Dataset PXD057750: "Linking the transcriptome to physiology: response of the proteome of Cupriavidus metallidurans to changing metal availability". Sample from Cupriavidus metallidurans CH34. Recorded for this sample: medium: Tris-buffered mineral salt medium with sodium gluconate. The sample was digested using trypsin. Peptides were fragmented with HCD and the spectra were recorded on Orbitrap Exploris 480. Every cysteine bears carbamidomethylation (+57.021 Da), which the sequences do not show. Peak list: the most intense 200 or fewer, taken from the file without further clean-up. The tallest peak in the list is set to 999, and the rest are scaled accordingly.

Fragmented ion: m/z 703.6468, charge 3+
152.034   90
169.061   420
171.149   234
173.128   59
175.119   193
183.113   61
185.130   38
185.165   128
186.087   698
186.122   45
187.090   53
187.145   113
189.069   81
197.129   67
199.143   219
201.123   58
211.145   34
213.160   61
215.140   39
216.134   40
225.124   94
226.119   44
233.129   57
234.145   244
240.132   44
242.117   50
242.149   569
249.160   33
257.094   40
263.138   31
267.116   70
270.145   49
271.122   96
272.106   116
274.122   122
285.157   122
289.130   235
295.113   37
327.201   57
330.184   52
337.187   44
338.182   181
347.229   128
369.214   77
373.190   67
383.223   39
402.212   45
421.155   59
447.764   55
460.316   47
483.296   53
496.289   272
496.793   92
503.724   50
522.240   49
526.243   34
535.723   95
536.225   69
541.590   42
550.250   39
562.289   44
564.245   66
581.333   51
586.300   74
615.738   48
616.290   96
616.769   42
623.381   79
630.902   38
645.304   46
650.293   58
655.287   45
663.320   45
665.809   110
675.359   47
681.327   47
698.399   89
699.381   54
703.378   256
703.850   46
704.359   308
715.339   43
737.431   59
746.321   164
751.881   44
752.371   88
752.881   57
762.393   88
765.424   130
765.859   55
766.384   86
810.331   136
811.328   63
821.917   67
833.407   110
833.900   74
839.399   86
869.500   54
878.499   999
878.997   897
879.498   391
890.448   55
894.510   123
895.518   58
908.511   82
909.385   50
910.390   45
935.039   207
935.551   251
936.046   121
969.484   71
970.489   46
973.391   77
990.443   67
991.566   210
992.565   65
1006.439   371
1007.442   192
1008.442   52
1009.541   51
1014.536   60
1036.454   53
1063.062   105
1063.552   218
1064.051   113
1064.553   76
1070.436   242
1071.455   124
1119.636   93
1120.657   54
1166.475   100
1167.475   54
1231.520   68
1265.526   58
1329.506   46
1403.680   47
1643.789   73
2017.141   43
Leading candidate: VVMYSTVVCPYCQM[+15.9949]AER
ID confidence: 0.90
Other possibilities: n/a
Modifications: oxidation on M14
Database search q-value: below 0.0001
Organism: Cupriavidus metallidurans
Precursor neutral mass: 2107.919 Da
Peaks accounted for: 1006.439 y8-CH4SO, 1070.436 y8, 171.149 a2, 199.143 b2, 175.119 y1, 1007.442 y8-CH4SO M+1, 746.321 y6-CH4SO, 810.331 y6, 1166.475 y9-CH4SO, 535.723 y8²⁺, 762.393 b7-H2O, 973.391 y7, 536.225 y8²⁺ M+1, 811.328 y6 M+1, 650.293 y5, 1167.475 y9-CH4SO M+1, 330.184 b3, 1008.442 y8-CH4SO M+2, 503.724 y8-CH4SO²⁺, 909.385 y7-CH4SO, 522.240 y4, 615.738 y9²⁺, 681.327 b6, 663.320 b6-H2O, 910.390 y7-CH4SO M+1